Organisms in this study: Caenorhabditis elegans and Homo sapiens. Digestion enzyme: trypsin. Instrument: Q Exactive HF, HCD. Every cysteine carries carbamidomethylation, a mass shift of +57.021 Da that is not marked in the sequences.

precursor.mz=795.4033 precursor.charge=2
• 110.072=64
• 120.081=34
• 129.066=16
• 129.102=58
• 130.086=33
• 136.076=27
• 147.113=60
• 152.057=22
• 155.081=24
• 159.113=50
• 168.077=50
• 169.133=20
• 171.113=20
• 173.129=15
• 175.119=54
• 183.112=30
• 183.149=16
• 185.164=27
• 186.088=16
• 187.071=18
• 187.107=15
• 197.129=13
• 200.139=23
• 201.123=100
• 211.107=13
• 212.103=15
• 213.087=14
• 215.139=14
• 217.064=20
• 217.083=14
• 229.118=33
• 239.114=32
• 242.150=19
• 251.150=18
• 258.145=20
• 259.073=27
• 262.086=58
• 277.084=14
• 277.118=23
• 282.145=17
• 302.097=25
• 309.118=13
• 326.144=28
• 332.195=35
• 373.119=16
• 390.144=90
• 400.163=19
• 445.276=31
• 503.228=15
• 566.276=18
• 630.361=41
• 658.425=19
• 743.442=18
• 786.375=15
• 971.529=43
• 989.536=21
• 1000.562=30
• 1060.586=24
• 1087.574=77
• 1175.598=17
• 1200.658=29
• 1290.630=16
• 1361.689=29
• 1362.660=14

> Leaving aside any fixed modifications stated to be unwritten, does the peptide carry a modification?
Yes, it has oxidation on M1.

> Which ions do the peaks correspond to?
ion	m/z
y1 +K	147.113
y3 +GQ	332.195
y4 +L	445.276
y6 +GQ	630.361
y7 +L	743.442
y10 +SEQ	1087.574
y11 +I	1200.658
b2 +M(+15.99)N	262.086
b3 +Q	390.144
b4 +I	503.228
y1-H2O	129.102
y1-NH3	130.086
y2-NH3	258.145
b3-CH4SO	326.144
b3-NH3	373.119

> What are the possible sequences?
M(+15.99)NQISEQLGQLGQK [99%]

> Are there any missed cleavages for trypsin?
No missed sites.